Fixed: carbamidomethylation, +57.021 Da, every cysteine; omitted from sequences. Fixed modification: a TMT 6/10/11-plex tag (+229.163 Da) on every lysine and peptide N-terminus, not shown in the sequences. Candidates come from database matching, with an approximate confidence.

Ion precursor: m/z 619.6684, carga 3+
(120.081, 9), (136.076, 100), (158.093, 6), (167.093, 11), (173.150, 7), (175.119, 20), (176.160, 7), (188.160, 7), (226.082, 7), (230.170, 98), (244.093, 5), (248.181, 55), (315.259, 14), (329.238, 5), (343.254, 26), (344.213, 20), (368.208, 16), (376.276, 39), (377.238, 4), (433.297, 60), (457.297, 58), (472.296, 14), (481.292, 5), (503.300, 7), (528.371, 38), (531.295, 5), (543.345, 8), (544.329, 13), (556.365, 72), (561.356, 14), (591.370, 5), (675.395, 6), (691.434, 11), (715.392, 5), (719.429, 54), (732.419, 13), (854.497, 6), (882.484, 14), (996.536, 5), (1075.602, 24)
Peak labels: {"y1": 376.276, "y2": 433.297, "y3": 561.356, "y4": 675.395, "y5": 732.419, "b1": 343.254, "b2": 457.297, "b3": 556.365, "b4": 719.429, "b5": 882.484, "b6": 996.536, "y3-H2O": 543.345, "y3-NH3": 544.329, "y5-NH3": 715.392, "a1": 315.259, "a3": 528.371, "a4": 691.434, "a5": 854.497, "int NE-H2O": 226.082, "int NE": 244.093, "imm(Y)": 136.076, "cleaved tag": 230.170}
Peptide: INVYYNEGNQGK
Confidence: 99%
Modified residues: only the fixed ones; Calculated monoisotopic mass: 1855.9834 Da; Error: -0.0 ppm; Neutral mass: 1855.983 Da; Residues whose order the peaks leave open: none

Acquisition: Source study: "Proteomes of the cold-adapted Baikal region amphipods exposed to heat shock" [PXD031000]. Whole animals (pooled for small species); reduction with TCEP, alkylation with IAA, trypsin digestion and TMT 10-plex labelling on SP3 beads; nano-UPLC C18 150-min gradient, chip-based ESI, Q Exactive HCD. Sample conditions: organism: Eulimnogammarus cyaneus; material: whole body; mixed conditions: heat shock (24.6 °C, 24 h), control 6 °C before and after exposition, pooled reference. Enzymatic digestion was performed using trypsin. Data acquired on Q Exactive. Peaks come from MaxQuant's processed lists, in which most multiply charged fragments are given as 1+.